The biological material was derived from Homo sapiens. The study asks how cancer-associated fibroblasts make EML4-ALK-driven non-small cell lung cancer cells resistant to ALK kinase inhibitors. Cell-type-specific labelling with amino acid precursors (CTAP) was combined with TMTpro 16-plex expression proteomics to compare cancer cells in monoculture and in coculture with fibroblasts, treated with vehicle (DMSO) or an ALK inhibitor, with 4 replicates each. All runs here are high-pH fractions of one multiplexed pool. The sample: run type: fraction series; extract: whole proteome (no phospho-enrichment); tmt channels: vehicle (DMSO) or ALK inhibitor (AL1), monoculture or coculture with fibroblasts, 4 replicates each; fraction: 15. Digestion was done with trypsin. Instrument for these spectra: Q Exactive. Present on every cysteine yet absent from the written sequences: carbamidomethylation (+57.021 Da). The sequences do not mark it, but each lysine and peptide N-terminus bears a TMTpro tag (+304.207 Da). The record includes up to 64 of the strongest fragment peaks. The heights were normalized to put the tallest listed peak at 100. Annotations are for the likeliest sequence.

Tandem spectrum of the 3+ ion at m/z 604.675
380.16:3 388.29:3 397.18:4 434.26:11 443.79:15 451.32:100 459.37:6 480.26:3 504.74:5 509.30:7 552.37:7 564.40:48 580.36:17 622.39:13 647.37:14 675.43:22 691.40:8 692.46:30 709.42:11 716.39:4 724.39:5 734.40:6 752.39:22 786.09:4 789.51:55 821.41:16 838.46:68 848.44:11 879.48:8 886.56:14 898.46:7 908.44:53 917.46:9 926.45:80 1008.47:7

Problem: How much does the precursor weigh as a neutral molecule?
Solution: 1811.003 Da, calculated as (m/z − 1.00728) × 3.

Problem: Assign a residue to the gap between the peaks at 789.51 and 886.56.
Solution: Gap of 97.05 observed, consistent with residue mass 97.05 for proline (P).

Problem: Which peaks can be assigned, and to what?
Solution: y(1) +K 451.32, y(2) +I 564.40, y(3) +Q 692.46, y(4) +P 789.51, y(5) +P 886.56, y(5)^2 443.79, b(1) +E 434.26, b(4) +NGF 752.39, b(6) +SS 926.45, y(3)-NH3 675.43, b(5)-H2O 821.41, b(6)-H2O 908.44, a(4) 724.39, a(6) 898.46

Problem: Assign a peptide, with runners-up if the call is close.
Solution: ENGFSSPPQIK, 0.99
Probable second peptide in the scan: ENVSNCIQLK, charge 3, m/z 605.01; its peaks: b(3) 647.37, b(4) 734.40, b(5) 848.44, b(6) 1008.47